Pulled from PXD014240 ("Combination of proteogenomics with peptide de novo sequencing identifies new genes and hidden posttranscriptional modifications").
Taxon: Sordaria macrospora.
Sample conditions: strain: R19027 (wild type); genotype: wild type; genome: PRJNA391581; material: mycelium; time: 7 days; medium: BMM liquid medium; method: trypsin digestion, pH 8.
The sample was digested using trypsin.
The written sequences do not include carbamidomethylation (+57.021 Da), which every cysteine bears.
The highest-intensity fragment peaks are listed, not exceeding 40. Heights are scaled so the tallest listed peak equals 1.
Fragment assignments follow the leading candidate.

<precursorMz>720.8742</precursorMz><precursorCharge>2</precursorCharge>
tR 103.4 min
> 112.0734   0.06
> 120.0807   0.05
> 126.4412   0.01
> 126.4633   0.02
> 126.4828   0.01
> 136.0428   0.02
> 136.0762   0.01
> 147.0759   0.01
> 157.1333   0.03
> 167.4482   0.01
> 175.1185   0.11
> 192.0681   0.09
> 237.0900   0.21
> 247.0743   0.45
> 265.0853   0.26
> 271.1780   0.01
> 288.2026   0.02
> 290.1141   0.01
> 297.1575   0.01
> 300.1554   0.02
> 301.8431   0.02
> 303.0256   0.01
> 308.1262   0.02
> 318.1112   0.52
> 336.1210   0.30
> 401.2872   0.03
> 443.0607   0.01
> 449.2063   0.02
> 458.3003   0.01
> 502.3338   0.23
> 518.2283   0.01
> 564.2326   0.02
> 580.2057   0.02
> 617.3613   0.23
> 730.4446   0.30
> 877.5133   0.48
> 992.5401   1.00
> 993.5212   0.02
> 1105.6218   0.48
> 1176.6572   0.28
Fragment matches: {"y1+": 175.12, "y2+": 288.20, "y3+": 401.29, "y4+": 502.33, "y5+": 617.36, "y6+": 730.44, "y7+": 877.51, "y8+": 992.54, "y9+": 1105.62, "y10+": 1176.66, "b2+": 265.09, "b3+": 336.12, "b4+": 449.21, "b5+": 564.23, "y2-NH3+": 271.18, "b2-H2O+": 247.07, "b3-H2O+": 318.11, "a1+": 136.04, "a2+": 237.09, "a3+": 308.13, "int ALD": 300.16, "immonium F": 120.08}
Best hit: M[Dioxidation]TALDFIDTLIR
Assignment confidence: 0.85
Other contenders: anything else, 0.15
Mods: dioxidation on M1; Chemical formula: C63H105N15O21S; Intensity explained: 93%; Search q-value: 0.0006; Residues whose order the peaks leave open: M1-T2